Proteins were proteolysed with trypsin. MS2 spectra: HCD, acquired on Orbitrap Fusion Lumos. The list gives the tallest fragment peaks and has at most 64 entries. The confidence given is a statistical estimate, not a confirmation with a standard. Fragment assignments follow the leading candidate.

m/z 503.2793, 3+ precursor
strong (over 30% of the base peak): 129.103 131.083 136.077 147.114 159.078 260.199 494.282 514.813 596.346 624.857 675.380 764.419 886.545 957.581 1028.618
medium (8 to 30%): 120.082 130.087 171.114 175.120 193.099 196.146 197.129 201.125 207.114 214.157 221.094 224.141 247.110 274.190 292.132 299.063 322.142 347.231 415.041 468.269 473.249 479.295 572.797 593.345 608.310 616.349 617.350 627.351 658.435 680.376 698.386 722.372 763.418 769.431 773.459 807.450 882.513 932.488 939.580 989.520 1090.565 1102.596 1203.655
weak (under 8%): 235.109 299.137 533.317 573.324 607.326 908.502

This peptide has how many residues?
14 residues in total.

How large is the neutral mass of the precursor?
1506.816 Da; that is (m/z − 1.00728) times 3.

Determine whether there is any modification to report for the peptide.
No, there is none to report.

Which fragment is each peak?
131.083 → a2
136.077 → imm(Y)
957.581 → y8
624.857 → y11++
159.078 → b2
1028.618 → y9
514.813 → y9++
260.199 → y2
675.380 → y12++
147.114 → y1
596.346 → y10++
886.545 → y7
129.103 → y1-H2O
773.459 → y6
130.087 → y1-NH3
322.142 → TGY internal
479.295 → y8++
193.099 → GY-CO internal
616.349 → y11-NH3++
658.435 → y5
292.132 → GYA internal
221.094 → GY internal
207.114 → YA-CO internal
939.580 → y8-H2O
235.109 → YA internal
299.137 → b4-H2O

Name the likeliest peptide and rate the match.
SATGYAAIDRLELK (0.99)